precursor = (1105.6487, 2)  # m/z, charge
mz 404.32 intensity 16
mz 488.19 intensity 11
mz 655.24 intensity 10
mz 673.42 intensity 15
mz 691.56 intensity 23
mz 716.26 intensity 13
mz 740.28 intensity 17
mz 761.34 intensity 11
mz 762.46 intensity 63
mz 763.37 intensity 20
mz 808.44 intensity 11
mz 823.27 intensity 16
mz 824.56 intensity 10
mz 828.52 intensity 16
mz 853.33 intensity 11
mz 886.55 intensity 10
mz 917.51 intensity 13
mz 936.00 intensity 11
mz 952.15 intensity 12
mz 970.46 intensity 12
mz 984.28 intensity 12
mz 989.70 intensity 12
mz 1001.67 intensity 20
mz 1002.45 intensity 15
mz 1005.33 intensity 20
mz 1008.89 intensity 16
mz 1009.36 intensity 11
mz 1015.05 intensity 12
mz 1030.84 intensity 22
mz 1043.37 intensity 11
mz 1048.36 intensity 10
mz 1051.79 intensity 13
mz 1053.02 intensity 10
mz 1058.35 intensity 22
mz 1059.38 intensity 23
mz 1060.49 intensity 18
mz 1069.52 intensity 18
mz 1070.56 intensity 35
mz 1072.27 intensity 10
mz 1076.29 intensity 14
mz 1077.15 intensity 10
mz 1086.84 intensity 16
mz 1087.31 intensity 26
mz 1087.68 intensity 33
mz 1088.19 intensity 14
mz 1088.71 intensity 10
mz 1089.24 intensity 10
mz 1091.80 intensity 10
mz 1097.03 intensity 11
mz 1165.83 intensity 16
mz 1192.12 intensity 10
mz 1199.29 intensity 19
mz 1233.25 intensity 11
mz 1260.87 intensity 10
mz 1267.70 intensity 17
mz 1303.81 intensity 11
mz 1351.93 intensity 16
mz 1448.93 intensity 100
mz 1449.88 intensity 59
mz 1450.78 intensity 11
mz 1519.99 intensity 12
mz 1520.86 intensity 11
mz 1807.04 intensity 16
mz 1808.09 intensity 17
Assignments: {"y7": 828.52, "y9": 1070.56, "y12": 1351.93, "y13": 1448.93, "y14": 1519.99, "y16": 1807.04, "b1": 404.32, "b3": 691.56, "b4": 762.46, "b3-18": 673.42, "b4 iso1": 763.37, "y13 iso1": 1449.88, "y14 iso1": 1520.86, "y16 iso1": 1808.09}
ID: [iTRAQ8plex]-VTWAPPPSIELTNLLVR
Probability correct: 90%
Mods: an iTRAQ 8-plex tag on the N-terminus
Formula: C96[13C]7H168N25[15N]O27
Theoretical neutral mass: 2209.2777 Da
Precursor mass error: +2.3 ppm
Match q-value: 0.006
Taxon: Rattus norvegicus
Observed mass: 2209.283 Da
Residues the ladder does not order: T2-W3, P6-S8, I9-E10, L11-R17

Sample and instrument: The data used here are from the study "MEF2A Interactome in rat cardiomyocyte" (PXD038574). Sample species: Rattus norvegicus. Sample details: strain: Sprague Dawley; material: primary neonatal cardiomyocytes; treatment: anti-Flag immunoprecipitation; medium: DMEM/F12 with 10% fetal bovine serum; mixed conditions: 3 Flag-MEF2A transfected and 3 non-transfected control IPs. The enzyme used for digestion was trypsin. The measurements used Orbitrap Fusion as the mass spectrometer and CID for fragmentation. MS2 resolution: low (0.5 m/z tolerance).